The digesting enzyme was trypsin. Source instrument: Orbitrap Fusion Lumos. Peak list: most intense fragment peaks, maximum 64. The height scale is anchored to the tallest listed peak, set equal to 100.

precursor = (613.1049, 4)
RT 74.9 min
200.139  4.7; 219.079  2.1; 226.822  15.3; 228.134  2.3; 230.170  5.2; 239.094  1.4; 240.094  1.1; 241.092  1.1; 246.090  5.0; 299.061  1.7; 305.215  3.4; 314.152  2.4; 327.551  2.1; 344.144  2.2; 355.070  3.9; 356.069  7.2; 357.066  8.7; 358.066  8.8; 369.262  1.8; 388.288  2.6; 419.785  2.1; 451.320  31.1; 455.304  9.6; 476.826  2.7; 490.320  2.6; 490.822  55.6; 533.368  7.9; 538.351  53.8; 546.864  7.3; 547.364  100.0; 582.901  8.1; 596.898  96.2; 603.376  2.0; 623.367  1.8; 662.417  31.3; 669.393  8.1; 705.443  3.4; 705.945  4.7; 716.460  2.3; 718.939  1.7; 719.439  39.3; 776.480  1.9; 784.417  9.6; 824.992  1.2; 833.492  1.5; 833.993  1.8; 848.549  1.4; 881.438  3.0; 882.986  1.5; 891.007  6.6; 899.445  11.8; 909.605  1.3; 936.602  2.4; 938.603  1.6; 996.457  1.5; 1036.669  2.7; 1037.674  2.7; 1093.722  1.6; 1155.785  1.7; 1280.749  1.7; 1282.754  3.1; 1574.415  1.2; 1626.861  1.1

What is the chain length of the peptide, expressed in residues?
14 residues long.

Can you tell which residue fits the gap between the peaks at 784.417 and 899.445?
The gap equals 115.028 and corresponds to aspartate (D), which has a residue mass of 115.027.

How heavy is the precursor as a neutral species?
A neutral mass of 2448.390 Da follows from (m/z − 1.00728) × 4.

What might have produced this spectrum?
[+304.2071]-K[+304.2071]TAALVMNIDDMSK[+304.2071]
Probability correct: 0.99

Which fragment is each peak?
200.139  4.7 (int NI-CO); 219.079  2.1 (int MS); 226.822  15.3 (none); 228.134  2.3 (int NI); 230.170  5.2 (none); 239.094  1.4 (none); 240.094  1.1 (none); 241.092  1.1 (none); 246.090  5.0 (int MN); 299.061  1.7 (none); 305.215  3.4 (whole tag); 314.152  2.4 (none); 327.551  2.1 (none); 344.144  2.2 (int IDD); 355.070  3.9 (none); 356.069  7.2 (none); 357.066  8.7 (none); 358.066  8.8 (none); 369.262  1.8 (b1++); 388.288  2.6 (none); 419.785  2.1 (b2++); 451.320  31.1 (y1); 455.304  9.6 (b3++); 476.826  2.7 (none); 490.320  2.6 (none); 490.822  55.6 (b4++); 533.368  7.9 (none); 538.351  53.8 (y2); 546.864  7.3 (none); 547.364  100.0 (b5++); 582.901  8.1 (none); 596.898  96.2 (b6++); 603.376  2.0 (none); 623.367  1.8 (none); 662.417  31.3 (b7++); 669.393  8.1 (y3); 705.443  3.4 (none); 705.945  4.7 (none); 716.460  2.3 (none); 718.939  1.7 (none); 719.439  39.3 (b8++); 776.480  1.9 (none); 784.417  9.6 (y4); 824.992  1.2 (none); 833.492  1.5 (b10++); 833.993  1.8 (b10++ isotope); 848.549  1.4 (none); 881.438  3.0 (y5-H2O); 882.986  1.5 (none); 891.007  6.6 (b11++); 899.445  11.8 (y5); 909.605  1.3 (b3); 936.602  2.4 (none); 938.603  1.6 (none); 996.457  1.5 (none); 1036.669  2.7 (none); 1037.674  2.7 (none); 1093.722  1.6 (b5); 1155.785  1.7 (none); 1280.749  1.7 (none); 1282.754  3.1 (none); 1574.415  1.2 (none); 1626.861  1.1 (none)

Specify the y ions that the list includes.
y1, y2, y3, y4 and y5.